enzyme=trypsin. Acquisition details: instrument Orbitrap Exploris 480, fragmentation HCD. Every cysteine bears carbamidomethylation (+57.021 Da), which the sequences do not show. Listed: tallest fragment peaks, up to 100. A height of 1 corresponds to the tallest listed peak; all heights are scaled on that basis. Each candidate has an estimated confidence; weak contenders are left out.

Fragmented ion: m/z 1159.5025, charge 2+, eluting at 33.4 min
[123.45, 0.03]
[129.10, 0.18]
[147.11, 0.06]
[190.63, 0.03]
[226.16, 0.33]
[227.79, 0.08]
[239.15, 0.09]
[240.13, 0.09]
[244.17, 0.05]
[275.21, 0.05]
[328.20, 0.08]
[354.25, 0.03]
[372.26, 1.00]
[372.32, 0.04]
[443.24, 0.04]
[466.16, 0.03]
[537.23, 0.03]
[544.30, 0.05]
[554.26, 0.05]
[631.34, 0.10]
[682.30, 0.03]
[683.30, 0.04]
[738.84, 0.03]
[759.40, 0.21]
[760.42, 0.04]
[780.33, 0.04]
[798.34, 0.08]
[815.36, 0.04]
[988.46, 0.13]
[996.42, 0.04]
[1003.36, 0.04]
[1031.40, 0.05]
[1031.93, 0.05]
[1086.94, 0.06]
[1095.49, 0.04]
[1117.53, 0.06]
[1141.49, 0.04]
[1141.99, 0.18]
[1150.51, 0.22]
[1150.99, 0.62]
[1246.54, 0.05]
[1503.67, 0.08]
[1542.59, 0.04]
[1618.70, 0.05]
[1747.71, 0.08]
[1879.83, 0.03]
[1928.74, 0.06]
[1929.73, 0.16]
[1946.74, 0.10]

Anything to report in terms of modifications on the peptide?
No, nothing to report.

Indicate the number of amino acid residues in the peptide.
Number of residues: 22.

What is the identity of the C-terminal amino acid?
That is lysine (K).

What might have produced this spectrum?
#1 QKANEEDEQEEGGDGASGDPKK | 0.99

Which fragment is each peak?
129.10 = y1-H2O | 147.11 = y1 | 226.16 = int(PK) | 239.15 = b2-H2O | 240.13 = b2-NH3 | 275.21 = y2 | 328.20 = b3 | 354.25 = y3-H2O | 372.26 = y3 | 544.30 = y5 | 554.26 = b5-NH3 | 631.34 = y6 | 682.30 = b6-H2O | 683.30 = b6-NH3 | 759.40 = y8 | 798.34 = b7-NH3 | 815.36 = b7 | 988.46 = y11 | 1086.94 = y21-NH3++ | 1095.49 = y21++ | 1117.53 = y12 | 1150.51 = p-H2O++ | 1150.99 = p-NH3++ | 1246.54 = y13 | 1503.67 = y15 | 1542.59 = b14-NH3 | 1618.70 = y16 | 1747.71 = y17 | 1928.74 = b19-H2O | 1929.73 = b19-NH3 | 1946.74 = b19

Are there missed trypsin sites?
The chain stayed uncut after K2 and K21, which makes 2.

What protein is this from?
28 kDa heat- and acid-stable phosphoprotein (Pdap1, Q3UHX2), residues 32 to 53.